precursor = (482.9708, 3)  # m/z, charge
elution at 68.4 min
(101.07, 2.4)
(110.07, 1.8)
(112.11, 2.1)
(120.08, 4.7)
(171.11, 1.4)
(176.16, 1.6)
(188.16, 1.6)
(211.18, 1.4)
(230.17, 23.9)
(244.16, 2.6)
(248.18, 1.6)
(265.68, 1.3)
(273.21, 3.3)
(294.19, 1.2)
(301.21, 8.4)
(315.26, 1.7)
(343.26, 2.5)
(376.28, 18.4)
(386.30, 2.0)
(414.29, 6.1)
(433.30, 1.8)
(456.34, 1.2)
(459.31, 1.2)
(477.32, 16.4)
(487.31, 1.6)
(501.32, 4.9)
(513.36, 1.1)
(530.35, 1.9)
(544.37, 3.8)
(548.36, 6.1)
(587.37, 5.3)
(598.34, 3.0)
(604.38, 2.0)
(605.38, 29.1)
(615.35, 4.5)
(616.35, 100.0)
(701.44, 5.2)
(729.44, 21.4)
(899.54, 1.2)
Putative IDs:
- (tmt)-ALSDLIGATK(tmt), confident, 99%
PTMs: a TMT 6/10/11-plex tag on the N-terminus and a TMT 6/10/11-plex tag on K10; Elemental formula: C59[13C]8H117N13[15N]2O19; Theoretical neutral mass: 1445.8859 Da; Mass error: +3.2 ppm; Explained intensity: 87%; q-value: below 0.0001; Taxon: Mus musculus; Stretches of unproven order: none
Annotation:
171.11: int. IG
230.17: whole tag
265.68: y3-H2O 2+
273.21: a1
294.19: y4-H2O 2+
301.21: b1
376.28: y1
386.30: a2
414.29: b2
459.31: y2-H2O
477.32: y2
501.32: b3
530.35: y3-H2O
548.36: y3
587.37: y4-H2O
598.34: b4-H2O
605.38: y4
616.35: b4
701.44: y5-NH3
729.44: b5
899.54: b7

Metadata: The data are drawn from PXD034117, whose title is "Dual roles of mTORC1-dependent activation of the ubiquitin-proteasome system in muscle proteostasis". Sample origin: Mus musculus. The sample: material: skeletal muscle. Protease: trypsin. Mass spectrometer used: Q Exactive HF.